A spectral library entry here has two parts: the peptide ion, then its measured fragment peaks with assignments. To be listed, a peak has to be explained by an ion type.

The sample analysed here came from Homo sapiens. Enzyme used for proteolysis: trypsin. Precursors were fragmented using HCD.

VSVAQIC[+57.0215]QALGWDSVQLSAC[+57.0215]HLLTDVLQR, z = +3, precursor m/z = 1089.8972
258.145 6 SVA internal
268.165 28 b3-H2O
286.176 14 b3
289.096 6 C[+57.0215]Q internal
299.171 12 VAQ internal
303.177 6 y2
313.187 7 AQI internal
357.213 18 b4
360.133 8 C[+57.0215]QA internal
386.203 13 SVAQ internal
412.255 5 VAQI internal
416.262 9 y3
467.262 12 b5-H2O
468.243 6 b5-NH3
473.218 11 AQIC[+57.0215] internal
485.272 23 b5
515.330 26 y4
580.345 10 b6-H2O
598.356 19 b6
630.358 8 y5
706.869 8 y12^2
731.404 20 y6
758.387 6 b7
763.412 5 y13^2
818.930 5 y14-NH3^2
827.442 8 y14^2
844.489 23 y7
886.448 6 b8
920.491 18 y16^2
957.482 14 b9
957.574 14 y8
978.005 25 y17^2
1070.568 7 b10
1071.045 26 y18^2
1094.632 13 y9
1099.555 100 y19^2
1156.097 53 y20^2
1191.616 45 y21^2
1247.136 17 y22-NH3^2
1254.664 18 y10
1255.652 25 y22^2
1325.702 15 y11
1327.152 18 y23-NH3^2
1335.661 94 y23^2
1383.695 6 y24-NH3^2
1392.203 43 y24^2
1412.731 35 y12
1447.723 12 y25-NH3^2
1456.231 12 y25^2
1491.752 10 y26^2
1525.816 16 y13
1653.875 17 y14
1839.978 11 y16
1955.004 6 y17
2198.109 5 y19
Match confidence: 0.99

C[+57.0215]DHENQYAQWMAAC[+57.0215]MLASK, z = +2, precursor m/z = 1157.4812
110.072 60 imm H
129.103 45 y1-H2O
130.087 19 y1-NH3
133.043 18 a1
147.113 35 y1
159.092 40 imm W
216.134 19 y2-H2O
234.145 91 y2
267.109 22 HE internal
292.079 16 C[+57.0215]M internal
303.113 17 AAC[+57.0215] internal
305.182 100 y3
363.116 17 AC[+57.0215]M internal
395.114 32 b3-H2O
405.163 21 C[+57.0215]ML internal
413.124 98 b3
418.266 70 y4
434.153 14 MAAC[+57.0215] internal
476.200 19 AC[+57.0215]ML internal
514.172 25 a4
542.167 95 b4
549.307 50 y5
656.210 67 b5
666.757 38 b10^2
709.338 83 y6
732.278 19 b11^2
759.282 14 b12-NH3^2
767.243 32 b6-NH3
767.796 31 b12^2
780.375 74 y7
784.269 94 b6
803.315 23 b13^2
851.413 80 y8
919.337 24 a7
930.308 28 b7-NH3
947.332 80 b7
982.454 64 y9
1001.348 21 b8-NH3
1018.370 75 b8
1019.952 27 y17^2
1129.404 24 b9-NH3
1146.429 81 b9
1148.961 44 parent-NH3^2
1168.533 63 y10
1279.568 14 y11-NH3
1296.591 32 y11
1315.482 14 b10-NH3
1332.508 43 b10
1367.629 51 y12
1463.549 32 b11
1530.694 36 y13
1534.585 24 b12
1605.626 18 b13
1772.801 18 y15
Match confidence: 0.99